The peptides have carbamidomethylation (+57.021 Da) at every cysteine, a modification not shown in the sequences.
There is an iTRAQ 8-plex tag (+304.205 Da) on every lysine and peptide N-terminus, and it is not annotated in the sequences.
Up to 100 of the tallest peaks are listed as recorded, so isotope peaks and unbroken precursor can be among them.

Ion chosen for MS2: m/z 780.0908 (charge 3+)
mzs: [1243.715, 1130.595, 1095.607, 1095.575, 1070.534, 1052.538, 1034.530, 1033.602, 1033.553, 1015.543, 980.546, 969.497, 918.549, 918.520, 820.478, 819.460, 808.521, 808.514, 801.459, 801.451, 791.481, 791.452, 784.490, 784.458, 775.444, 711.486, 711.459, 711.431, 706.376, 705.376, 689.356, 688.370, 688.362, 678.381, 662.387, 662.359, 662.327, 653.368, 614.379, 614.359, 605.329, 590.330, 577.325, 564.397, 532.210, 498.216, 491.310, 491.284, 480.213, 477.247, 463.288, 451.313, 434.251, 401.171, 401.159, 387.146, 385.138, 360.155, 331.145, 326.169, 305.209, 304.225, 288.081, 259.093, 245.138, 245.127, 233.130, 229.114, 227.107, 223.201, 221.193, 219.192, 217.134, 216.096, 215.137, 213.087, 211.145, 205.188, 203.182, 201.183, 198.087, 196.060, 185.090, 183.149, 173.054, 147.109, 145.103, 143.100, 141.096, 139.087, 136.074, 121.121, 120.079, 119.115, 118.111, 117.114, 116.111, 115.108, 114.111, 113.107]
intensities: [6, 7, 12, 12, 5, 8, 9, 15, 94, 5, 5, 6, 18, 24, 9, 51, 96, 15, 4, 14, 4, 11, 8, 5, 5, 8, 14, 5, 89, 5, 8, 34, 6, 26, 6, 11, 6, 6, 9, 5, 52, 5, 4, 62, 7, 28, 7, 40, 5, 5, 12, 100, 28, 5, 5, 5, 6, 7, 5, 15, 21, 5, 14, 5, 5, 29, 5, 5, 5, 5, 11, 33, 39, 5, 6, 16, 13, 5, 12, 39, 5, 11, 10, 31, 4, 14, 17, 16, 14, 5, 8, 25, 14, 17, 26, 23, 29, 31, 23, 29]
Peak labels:
451.313 → y1+
614.379 → y2+
784.490 → y4+
434.251 → b1+
678.381 → b3+
969.497 → b6+
1070.534 → b7+
1052.538 → b7-H2O+
136.074 → imm Y
305.209 → whole tag
113.107 → reporter
114.111 → reporter
115.108 → reporter
116.111 → reporter
117.114 → reporter
118.111 → reporter
119.115 → reporter
121.121 → reporter
Candidates:
  EPFYGATLEELGLYK [0.90]
Formula: C96[13C]14H168N22[15N]2O31; Precursor error: -9.1 ppm; Matched intensity: 24%; Bonds covered: 7 of 14; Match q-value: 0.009; Precursor neutral mass: 2337.251 Da; Order not fixed by the main ion series: P2-F3, Y4-A6, L8-L11, G12-L13

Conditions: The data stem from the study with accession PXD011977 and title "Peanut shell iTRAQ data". The sample material stems from Arachis hypogaea. Experimental condition: run type: fraction series; material: shell; extract: high-pH reversed-phase peptide fraction; itraq channels: mixed treatment conditions. Protease used: trypsin. Tandem mass spectra were obtained on TripleTOF 5600.